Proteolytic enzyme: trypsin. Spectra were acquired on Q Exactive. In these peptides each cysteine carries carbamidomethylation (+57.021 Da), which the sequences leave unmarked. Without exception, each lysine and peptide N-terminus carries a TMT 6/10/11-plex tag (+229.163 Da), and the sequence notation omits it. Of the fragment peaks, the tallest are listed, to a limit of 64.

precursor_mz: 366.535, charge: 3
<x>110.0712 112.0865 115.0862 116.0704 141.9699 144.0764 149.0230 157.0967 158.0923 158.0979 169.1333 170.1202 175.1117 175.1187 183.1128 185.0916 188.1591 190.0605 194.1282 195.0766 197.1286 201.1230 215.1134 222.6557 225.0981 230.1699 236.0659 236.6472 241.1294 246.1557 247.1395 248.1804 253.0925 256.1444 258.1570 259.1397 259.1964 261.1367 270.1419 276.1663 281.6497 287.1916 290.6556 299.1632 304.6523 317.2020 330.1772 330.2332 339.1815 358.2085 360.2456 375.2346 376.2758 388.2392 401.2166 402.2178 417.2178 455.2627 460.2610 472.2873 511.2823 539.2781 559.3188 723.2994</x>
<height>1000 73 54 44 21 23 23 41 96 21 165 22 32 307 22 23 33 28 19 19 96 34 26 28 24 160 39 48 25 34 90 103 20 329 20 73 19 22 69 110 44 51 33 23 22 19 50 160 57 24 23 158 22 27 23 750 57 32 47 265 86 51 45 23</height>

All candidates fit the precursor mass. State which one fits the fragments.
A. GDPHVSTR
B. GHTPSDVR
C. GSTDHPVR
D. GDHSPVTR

Candidate D. The b and y ion matches total 4 for A, 2 for B, 2 for C and 10 for D.

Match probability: 99%
Ion assignments: 175.12: y1, 276.17: y2, 375.23: y3, 472.29: y4, 236.65: y4²⁺, 559.32: y5, 287.19: b1, 402.22: b2, 539.28: b3, 270.14: b3²⁺, 158.09: y1-NH3, 258.16: y2-H2O, 259.14: y2-NH3, 358.21: y3-NH3, 455.26: y4-NH3, 261.14: b3-H2O²⁺, 304.65: b4-H2O²⁺, 259.20: a1, 511.28: a3, 157.10: int. SP-CO, 169.13: int. PV-CO, 183.11: int. VT-H2O, 185.09: int. SP, 197.13: int. PV, 201.12: int. VT, 225.10: int. HS, 253.09: int. DH, 110.07: immonium H, 112.09: immonium R-NH3, 230.17: tag ion